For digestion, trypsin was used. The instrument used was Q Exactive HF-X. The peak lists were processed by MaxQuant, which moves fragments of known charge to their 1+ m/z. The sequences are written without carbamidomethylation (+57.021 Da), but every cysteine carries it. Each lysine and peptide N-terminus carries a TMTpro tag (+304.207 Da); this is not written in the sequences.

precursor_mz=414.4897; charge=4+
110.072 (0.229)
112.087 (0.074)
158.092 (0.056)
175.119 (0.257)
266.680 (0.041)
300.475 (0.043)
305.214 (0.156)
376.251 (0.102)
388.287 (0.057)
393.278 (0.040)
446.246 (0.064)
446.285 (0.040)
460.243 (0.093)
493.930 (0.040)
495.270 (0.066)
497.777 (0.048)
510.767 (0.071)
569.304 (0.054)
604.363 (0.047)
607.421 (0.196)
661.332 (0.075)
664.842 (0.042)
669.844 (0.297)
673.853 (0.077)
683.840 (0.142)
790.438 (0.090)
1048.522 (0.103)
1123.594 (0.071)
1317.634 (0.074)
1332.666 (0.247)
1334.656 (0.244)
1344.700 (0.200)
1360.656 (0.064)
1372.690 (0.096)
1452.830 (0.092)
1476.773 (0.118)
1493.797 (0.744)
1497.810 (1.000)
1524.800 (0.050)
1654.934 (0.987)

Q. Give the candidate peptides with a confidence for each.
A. AREEEEKR [almost certain]

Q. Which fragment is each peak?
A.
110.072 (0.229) ?
112.087 (0.074) immonium R-NH3
158.092 (0.056) y1-NH3
175.119 (0.257) y1
266.680 (0.041) b2^2
300.475 (0.043) ?
305.214 (0.156) intact tag
376.251 (0.102) b1
388.287 (0.057) ?
393.278 (0.040) ?
446.246 (0.064) ?
446.285 (0.040) ?
460.243 (0.093) b5^2
493.930 (0.040) ?
495.270 (0.066) ?
497.777 (0.048) y5^2
510.767 (0.071) ?
569.304 (0.054) ?
604.363 (0.047) ?
607.421 (0.196) y2
661.332 (0.075) ?
664.842 (0.042) ?
669.844 (0.297) ?
673.853 (0.077) ?
683.840 (0.142) ?
790.438 (0.090) b4
1048.522 (0.103) b6
1123.594 (0.071) y6
1317.634 (0.074) ?
1332.666 (0.247) ?
1334.656 (0.244) ?
1344.700 (0.200) ?
1360.656 (0.064) ?
1372.690 (0.096) ?
1452.830 (0.092) ?
1476.773 (0.118) ?
1493.797 (0.744) ?
1497.810 (1.000) ?
1524.800 (0.050) ?
1654.934 (0.987) prec

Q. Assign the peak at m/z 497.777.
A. What appears at m/z 497.777 is y5^2, namely the last 5 residues (EEEKR), charge 2+.

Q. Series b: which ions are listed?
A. b1, b2, b4, b5 and b6.